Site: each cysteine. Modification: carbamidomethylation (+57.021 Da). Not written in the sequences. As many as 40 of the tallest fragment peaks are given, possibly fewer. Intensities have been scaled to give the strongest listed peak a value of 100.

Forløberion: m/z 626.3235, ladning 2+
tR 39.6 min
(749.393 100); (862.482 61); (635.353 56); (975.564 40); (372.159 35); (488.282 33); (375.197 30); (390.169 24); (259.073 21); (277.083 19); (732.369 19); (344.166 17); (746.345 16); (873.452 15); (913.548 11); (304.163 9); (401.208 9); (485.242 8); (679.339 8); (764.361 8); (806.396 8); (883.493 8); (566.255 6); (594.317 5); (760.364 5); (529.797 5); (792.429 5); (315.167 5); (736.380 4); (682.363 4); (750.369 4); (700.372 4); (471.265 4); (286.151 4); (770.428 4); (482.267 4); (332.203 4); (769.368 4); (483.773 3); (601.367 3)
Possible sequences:
#1 EM[+15.9949]ILNFIAER - 99%
Mods: oxidation on M2
Calculated mass: 1250.6329 Da
Precursor mass error: -0.4 ppm
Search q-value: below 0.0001
Neutral mass: 1250.632 Da
Peak annotations:
- y6, 749.393
- y7, 862.482
- y5, 635.353
- y8, 975.564
- b3-H2O, 372.159
- y4, 488.282
- y3, 375.197
- b3, 390.169
- b2-H2O, 259.073
- b2, 277.083
- y6-NH3, 732.369
- b6-H2O, 746.345
- y2, 304.163
- b4-H2O, 485.242
- b6, 764.361
- y4-NH3, 471.265
- y2-H2O, 286.151

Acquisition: The origin of the sample is Caulobacter vibrioides NA1000. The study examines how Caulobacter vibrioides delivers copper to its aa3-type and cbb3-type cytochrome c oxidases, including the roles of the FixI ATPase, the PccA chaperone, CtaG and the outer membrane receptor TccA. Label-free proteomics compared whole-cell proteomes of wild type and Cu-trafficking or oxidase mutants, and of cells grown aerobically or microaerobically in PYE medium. Conditions of this sample: strain: NA1000; material: whole cells. The peptides result from digestion with trypsin. Measured on timsTOF Pro.